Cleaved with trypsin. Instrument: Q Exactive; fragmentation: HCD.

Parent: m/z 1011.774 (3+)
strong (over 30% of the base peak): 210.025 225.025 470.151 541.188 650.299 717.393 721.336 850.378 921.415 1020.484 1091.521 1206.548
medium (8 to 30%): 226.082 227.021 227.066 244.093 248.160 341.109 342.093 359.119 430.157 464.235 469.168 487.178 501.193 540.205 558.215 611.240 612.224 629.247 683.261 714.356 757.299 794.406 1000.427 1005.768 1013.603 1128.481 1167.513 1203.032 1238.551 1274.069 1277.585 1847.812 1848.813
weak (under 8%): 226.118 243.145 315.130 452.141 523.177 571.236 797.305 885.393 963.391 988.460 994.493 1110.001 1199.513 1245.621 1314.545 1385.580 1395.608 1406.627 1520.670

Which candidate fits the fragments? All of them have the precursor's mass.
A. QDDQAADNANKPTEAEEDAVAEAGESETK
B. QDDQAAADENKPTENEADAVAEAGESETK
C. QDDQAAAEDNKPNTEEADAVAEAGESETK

B
Ion matches (b and y): 18 for A, 25 for B and 23 for C.

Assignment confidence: 99%
Fragment matches:
| m/z | ion |
|---|---|
| 226.082 | b2-H2O |
| 227.066 | b2-NH3 |
| 243.145 | int. NK |
| 244.093 | b2 |
| 248.160 | y2 |
| 315.130 | int. DQA |
| 341.109 | b3-H2O |
| 342.093 | b3-NH3 |
| 359.119 | b3 |
| 430.157 | int. DDQA |
| 464.235 | y4 |
| 469.168 | b4-H2O |
| 470.151 | b4-NH3 |
| 487.178 | b4 |
| 540.205 | b5-H2O |
| 541.188 | b5-NH3 |
| 558.215 | b5 |
| 571.236 | int. PTENE |
| 611.240 | b6-H2O |
| 612.224 | b6-NH3 |
| 629.247 | b6 |
| 650.299 | y6 |
| 683.261 | b7-NH3 |
| 721.336 | y7 |
| 797.305 | b8-H2O |
| 850.378 | y8 |
| 921.415 | y9 |
| 963.391 | b18-NH3++ |
| 988.460 | y19++ |
| 1005.768 | prec-H2O+++ |
| 1020.484 | y10 |
| 1091.521 | y11 |
| 1110.001 | y21++ |
| 1167.513 | y22++ |
| 1203.032 | y23++ |
| 1206.548 | y12 |
| 1238.551 | y24++ |
| 1274.069 | y25++ |
| 1277.585 | y13 |
| 1395.608 | y27++ |
| 1406.627 | y14 |
| 1520.670 | y15 |
| 1847.812 | y18 |
| 1848.813 | y18 isotope |